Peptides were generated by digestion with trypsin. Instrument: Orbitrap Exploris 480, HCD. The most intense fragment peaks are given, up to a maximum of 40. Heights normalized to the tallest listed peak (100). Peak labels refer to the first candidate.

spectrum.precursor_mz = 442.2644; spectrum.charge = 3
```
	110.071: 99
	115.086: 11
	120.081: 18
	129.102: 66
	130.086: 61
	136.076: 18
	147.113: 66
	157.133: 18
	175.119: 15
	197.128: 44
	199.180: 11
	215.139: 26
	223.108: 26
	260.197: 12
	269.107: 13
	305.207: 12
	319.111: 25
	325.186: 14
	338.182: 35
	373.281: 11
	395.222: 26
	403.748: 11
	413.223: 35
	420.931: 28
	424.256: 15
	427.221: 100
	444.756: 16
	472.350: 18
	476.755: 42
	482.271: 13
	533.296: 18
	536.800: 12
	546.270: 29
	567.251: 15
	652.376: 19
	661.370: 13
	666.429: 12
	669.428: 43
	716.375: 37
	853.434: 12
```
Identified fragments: Imm-H = 110.07, y1-H2O = 129.10, y1-NH3 = 130.09, y1 = 147.11, y2 = 260.20, y5++ = 305.21, y3 = 373.28, parent-CH4SO+++ = 420.93, b7++ = 427.22, y4 = 472.35, b8++ = 476.76, b4-CH4SO = 482.27, b9++ = 533.30, b4 = 546.27, b6-CH4SO = 652.38, y6 = 666.43, b6 = 716.38, b7 = 853.43
Best hit: M(ox)RLELGHVLIK (secure, 99%)
Calculated mass: 1323.7697 Da; Explained intensity: 59%; Cleavages seen: 7 of 10; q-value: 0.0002; Precursor neutral mass: 1323.771 Da; Residues whose order the peaks leave open: M1-E4